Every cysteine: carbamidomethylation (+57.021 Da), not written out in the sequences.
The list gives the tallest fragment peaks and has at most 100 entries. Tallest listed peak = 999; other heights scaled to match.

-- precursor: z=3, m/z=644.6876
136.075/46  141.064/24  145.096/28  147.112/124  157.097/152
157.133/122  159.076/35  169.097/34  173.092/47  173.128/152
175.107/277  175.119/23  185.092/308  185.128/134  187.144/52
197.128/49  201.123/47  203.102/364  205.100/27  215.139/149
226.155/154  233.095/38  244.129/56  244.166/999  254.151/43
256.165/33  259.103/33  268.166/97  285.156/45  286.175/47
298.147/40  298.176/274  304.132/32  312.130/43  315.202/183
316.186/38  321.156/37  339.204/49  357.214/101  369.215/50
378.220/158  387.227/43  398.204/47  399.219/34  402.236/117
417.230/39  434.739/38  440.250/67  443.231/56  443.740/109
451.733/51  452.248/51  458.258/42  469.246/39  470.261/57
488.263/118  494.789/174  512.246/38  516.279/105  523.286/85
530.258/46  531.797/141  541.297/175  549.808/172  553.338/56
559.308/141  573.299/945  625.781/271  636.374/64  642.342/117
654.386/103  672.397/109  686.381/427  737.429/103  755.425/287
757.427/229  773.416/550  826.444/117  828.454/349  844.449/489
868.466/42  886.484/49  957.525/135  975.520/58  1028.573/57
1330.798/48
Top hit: TTLTAALTMALASLGNSAPK
Match confidence: 99%
Elemental formula: C83H146N22O28S
Bond coverage: 17 of 19
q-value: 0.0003
Observed mass: 1931.041 Da
Order not shown by the fragments: T8-M9
Fragment matches: int AS-H2O = 141.064; int TA-CO = 145.096; y1 = 147.112; int AL-CO = 157.133; int AS = 159.076; int AP = 169.097; int TA = 173.092; int SL-CO = 173.128; a2 = 175.107; b2-H2O = 185.092; int AL = 185.128; int TL-CO = 187.144; int TL-H2O = 197.128; int SL = 201.123; b2 = 203.102; int TM-CO = 205.100; int TL = 215.139; y2-H2O = 226.155; int TM = 233.095; int TAA = 244.129; y2 = 244.166; int AAL = 256.165; int GNS = 259.103; int LTA-H2O = 268.166; int LGN = 285.156; int LTA = 286.175; b3-H2O = 298.176; int TMA = 304.132; y3 = 315.202; b3 = 316.186; int LTAA = 357.214; int TLTA = 387.227; b4-H2O = 399.219; y4 = 402.236; b4 = 417.230; b5-H2O = 470.261; b5 = 488.263; y5 = 516.279; b6-H2O = 541.297; b6 = 559.308; y6 = 573.299; b7-H2O = 654.386; b7 = 672.397; y7 = 686.381; b8-H2O = 755.425; y8 = 773.416; y9-H2O = 826.444; y9 = 844.449; y10 = 957.525; b10 = 975.520; y11 = 1028.573

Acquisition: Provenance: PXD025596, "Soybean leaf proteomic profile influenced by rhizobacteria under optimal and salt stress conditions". The sample is from Glycine max. Sample details: material: leaf; setting: growth chamber, vermiculite; time: 28 days after planting. The digest was prepared with trypsin. The measurements were made on Q Exactive HF.